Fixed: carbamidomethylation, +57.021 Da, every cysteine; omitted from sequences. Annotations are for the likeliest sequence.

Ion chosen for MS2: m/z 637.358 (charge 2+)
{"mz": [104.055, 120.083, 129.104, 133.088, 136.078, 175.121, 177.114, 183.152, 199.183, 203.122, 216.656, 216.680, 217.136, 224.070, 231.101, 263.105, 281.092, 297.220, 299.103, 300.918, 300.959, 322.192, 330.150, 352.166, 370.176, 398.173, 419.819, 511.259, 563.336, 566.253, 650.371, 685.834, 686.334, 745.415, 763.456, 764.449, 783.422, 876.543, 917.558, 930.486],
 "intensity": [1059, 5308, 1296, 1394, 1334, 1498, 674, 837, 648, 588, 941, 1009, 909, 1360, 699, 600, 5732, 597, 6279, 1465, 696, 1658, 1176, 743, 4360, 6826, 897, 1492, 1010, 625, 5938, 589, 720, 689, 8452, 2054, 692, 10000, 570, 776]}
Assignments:
y1 175.121
y2 322.192
y4 563.336
y5 650.371
y6 763.456
y7 876.543
b4 299.103
b5 398.173
b6 511.259
b3-H2O 224.070
b4-H2O 281.092
a5 370.176
imm F 120.083
Match: GN(-17.03)SGVILSQLFR
How sure: fair
Other contenders: GN(-17.03)SGVILSQIFR, speculative
Leucine and isoleucine cannot be told apart here.
Measured neutral mass: 1272.701 Da

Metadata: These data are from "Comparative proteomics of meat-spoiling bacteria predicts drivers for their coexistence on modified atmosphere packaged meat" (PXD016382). Recorded for this sample: material: bacterial cells; medium: meat simulation medium; time: exponential growth phase. Enzymatic digestion was performed using trypsin. Fragment spectra were generated by HCD and measured on Q Exactive HF-X.